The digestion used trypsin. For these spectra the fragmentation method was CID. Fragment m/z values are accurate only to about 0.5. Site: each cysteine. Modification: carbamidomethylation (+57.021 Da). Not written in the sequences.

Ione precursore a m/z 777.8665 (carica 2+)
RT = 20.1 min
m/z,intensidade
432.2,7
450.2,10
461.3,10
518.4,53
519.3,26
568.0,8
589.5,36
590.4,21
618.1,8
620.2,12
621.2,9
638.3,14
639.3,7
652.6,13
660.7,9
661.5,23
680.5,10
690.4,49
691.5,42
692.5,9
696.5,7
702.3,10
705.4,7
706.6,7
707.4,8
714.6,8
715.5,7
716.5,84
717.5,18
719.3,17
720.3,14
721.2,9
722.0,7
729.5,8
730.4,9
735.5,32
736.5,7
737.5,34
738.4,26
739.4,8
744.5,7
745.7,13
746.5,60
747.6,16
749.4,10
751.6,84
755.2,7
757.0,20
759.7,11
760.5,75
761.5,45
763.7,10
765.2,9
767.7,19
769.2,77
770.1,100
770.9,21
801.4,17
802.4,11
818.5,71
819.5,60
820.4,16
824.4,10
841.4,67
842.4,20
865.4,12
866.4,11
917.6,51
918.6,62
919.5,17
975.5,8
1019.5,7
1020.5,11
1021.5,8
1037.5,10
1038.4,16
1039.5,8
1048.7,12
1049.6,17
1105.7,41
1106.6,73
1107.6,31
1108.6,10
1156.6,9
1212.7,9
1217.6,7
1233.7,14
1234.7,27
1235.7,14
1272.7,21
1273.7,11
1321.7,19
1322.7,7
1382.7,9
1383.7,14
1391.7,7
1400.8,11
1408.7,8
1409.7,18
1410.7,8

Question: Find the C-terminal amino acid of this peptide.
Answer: Lysine, i.e. K.

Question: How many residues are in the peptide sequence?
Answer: Its length is 16 residues.

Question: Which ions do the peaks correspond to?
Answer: y5 461.3; y6 518.4; y7 589.5; y8 690.4; y9 818.5; y10 917.6; y11 1048.7; y12 1105.7; y13 1233.7; b4 450.2; b6 638.3; b7 737.5; b8 865.4; b10 1037.5; b15 1408.7; b4-18 432.2; b6-18 620.2; b7-18 719.3; b10-18 1019.5; b10-17 1020.5; b15-17 1391.7; parent-18^2 769.2; b6+i 639.3; b10-17+i 1021.5

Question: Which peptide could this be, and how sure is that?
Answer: M[+15.9949]SSQGMVQTAGGSAVK (high, 99%)

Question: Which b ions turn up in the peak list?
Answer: b4, b6, b7, b8, b10 and b15.

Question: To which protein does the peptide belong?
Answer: RNA helicase (CHLRE_03g158750v5, A0A2K3DW82), residues 528 to 543.